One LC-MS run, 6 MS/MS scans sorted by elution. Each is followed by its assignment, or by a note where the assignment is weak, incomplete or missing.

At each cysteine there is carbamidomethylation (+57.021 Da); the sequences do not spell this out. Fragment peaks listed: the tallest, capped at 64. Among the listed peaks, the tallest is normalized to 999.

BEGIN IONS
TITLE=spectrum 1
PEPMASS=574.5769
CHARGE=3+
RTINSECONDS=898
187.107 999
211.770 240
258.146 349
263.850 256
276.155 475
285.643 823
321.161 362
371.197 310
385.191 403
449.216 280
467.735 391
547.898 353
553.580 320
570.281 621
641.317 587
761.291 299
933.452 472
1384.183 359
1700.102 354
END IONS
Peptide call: RFEHAQQDGM(ox)DDEK
Estimated confidence: 90%
Theoretical neutral mass: 1720.7111 Da; Precursor mass error: -1.3 ppm; Bonds covered: 5 of 13; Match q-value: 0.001; Protein's organism: Ramazzottius varieornatus
Matched peaks: y2-H2O at 258.15, y2 at 276.16, b4^2+ at 285.64, b5^2+ at 321.16, b6^2+ at 385.19, b7^2+ at 449.22, b4 at 570.28, b5 at 641.32, y7-CH4SO at 761.29

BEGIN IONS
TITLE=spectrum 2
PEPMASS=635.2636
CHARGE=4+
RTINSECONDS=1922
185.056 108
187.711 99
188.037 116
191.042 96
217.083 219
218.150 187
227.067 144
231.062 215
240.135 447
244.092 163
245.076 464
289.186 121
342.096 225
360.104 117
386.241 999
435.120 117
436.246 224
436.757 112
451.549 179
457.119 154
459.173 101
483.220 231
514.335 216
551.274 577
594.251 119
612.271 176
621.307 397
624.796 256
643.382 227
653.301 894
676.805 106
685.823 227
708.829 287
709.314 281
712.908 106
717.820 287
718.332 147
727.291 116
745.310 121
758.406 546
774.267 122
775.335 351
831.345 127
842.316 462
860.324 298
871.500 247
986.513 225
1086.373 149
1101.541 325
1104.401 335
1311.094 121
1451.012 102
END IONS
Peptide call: EKNEEDDEDEGM(ox)DDLDEKPAAK
Estimated confidence: 99%
Theoretical neutral mass: 2537.0235 Da; Precursor mass error: +0.7 ppm; Bonds covered: 15 of 21; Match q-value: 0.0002; Protein's organism: Ramazzottius varieornatus
Matched peaks: internal-ED-CO at 217.08, y2 at 218.15, internal-ED-H2O at 227.07, internal-DD at 231.06, b2-H2O at 240.14, internal-NE at 244.09, internal-ED at 245.08, y3 at 289.19, internal-EDD-H2O at 342.10, internal-EDD at 360.10, y4 at 386.24, internal-GM(ox)DD at 435.12, y8^2+ at 436.25, internal-DDLD at 459.17, b4-H2O at 483.22, y5 at 514.34, y10^2+ at 551.27, b5-H2O at 612.27, y12-CH4SO^2+ at 621.31, y11^2+ at 624.80, y6 at 643.38, y12^2+ at 653.30, y13-CH4SO^2+ at 685.82, y13-H2O^2+ at 708.83, y13-NH3^2+ at 709.31, y13^2+ at 717.82, b6-H2O at 727.29, b6 at 745.31, y7 at 758.41, y14^2+ at 775.34, y15-NH3^2+ at 831.35, b7-H2O at 842.32, b7 at 860.32, y8 at 871.50, y9 at 986.51, b9-H2O at 1086.37, y10 at 1101.54, b9 at 1104.40

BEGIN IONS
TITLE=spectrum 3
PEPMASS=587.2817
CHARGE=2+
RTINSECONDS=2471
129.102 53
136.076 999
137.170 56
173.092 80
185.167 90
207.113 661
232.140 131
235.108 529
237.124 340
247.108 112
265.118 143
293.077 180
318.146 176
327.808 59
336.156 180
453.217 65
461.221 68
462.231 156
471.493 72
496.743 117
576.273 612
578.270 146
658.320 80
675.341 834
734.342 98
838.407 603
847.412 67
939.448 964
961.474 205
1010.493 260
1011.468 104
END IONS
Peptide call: YATYVNTEGR
Estimated confidence: 99%
Theoretical neutral mass: 1172.5462 Da; Precursor mass error: +2.3 ppm; Bonds covered: 7 of 9; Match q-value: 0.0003; Protein's organism: Ramazzottius varieornatus
Matched peaks: imm. Y at 136.08, internal-AT at 173.09, a2 at 207.11, y2 at 232.14, b2 at 235.11, internal-TY-CO at 237.12, internal-TY-H2O at 247.11, internal-TY at 265.12, b3-H2O at 318.15, b3 at 336.16, y8-H2O^2+ at 461.22, y4 at 462.23, y9-H2O^2+ at 496.74, y5 at 576.27, precursor-H2O^2+ at 578.27, y6-NH3 at 658.32, y6 at 675.34, y7 at 838.41, y8 at 939.45, y9 at 1010.49

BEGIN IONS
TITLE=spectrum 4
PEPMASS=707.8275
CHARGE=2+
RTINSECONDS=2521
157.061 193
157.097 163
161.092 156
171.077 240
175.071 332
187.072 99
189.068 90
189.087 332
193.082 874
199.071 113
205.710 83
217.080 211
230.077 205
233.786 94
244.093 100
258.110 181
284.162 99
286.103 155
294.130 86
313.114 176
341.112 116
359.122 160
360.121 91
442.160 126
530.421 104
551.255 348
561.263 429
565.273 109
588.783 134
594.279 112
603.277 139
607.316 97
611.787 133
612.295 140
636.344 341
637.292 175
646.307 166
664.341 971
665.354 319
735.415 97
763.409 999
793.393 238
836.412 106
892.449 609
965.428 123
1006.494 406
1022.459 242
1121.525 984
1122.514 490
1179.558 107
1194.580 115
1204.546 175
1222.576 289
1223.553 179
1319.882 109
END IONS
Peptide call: VGEGAHLVENDTSS
Estimated confidence: 99%
Theoretical neutral mass: 1413.6372 Da; Precursor mass error: +2.3 ppm; Bonds covered: 8 of 13; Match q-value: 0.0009; Protein's organism: Ramazzottius varieornatus
Matched peaks: b2 at 157.10, internal-TS-CO at 161.09, internal-TS-H2O at 171.08, y2-H2O at 175.07, internal-GE at 187.07, internal-TS at 189.09, y2 at 193.08, internal-DT-H2O at 199.07, internal-DT at 217.08, internal-ND at 230.08, internal-EN at 244.09, internal-EGA at 258.11, y3 at 294.13, internal-END at 359.12, b6 at 551.26, b11^2+ at 561.26, b12-NH3^2+ at 603.28, b12^2+ at 611.79, a7 at 636.34, b13-H2O^2+ at 646.31, b7 at 664.34, a8 at 735.42, b8 at 763.41, b9 at 892.45, b10 at 1006.49, b11 at 1121.53, a12 at 1194.58, b12-H2O at 1204.55, b12 at 1222.58

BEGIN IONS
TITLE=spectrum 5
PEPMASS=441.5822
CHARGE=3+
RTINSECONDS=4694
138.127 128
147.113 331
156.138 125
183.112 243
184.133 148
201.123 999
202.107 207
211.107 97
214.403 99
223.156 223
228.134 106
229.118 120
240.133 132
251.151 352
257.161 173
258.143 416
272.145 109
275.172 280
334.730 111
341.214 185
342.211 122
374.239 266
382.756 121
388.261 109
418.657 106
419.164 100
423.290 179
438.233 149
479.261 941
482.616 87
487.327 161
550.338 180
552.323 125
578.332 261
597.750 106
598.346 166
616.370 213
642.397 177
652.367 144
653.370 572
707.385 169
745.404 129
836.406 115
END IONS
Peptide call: HLLDVEELVQK
Estimated confidence: 99%
Theoretical neutral mass: 1321.7242 Da; Precursor mass error: +0.5 ppm; Bonds covered: 8 of 10; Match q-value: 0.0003; Protein's organism: Ramazzottius varieornatus
Matched peaks: y1 at 147.11, internal-LD-CO at 201.12, a2 at 223.16, internal-VQ at 228.13, internal-LD at 229.12, b4^2+ at 240.13, b2 at 251.15, y2-H2O at 257.16, y2-NH3 at 258.14, y2 at 275.17, y3 at 374.24, b4 at 479.26, y4 at 487.33, a5 at 550.34, b5 at 578.33, y5-H2O at 598.35, y5 at 616.37, b6 at 707.39, y6 at 745.40, b7 at 836.41

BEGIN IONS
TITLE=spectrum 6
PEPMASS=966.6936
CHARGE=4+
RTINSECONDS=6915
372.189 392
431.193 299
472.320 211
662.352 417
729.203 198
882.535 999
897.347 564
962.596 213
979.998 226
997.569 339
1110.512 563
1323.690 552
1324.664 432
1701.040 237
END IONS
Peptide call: NSAVIQGEDGAGGVNM(ox)GAPGFEFGM(ox)DPNDDPELALALR
Estimated confidence: 60%
Lower-ranked matches: none of these [40%]
Matched peaks: b4 at 372.19, internal-PGFE at 431.19, y4 at 472.32, y12^2+ at 662.35, y8 at 882.54, y9 at 997.57, y20^2+ at 1110.51, y12 at 1323.69

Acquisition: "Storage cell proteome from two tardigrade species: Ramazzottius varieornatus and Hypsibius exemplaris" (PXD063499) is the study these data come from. Species in the dataset: Ramazzottius varieornatus and Hypsibius exemplaris. Recorded for this sample: material: storage cells; treatment: starved 48 h. The digestion used trypsin. Fragmentation: HCD; instrument: Orbitrap Exploris 480.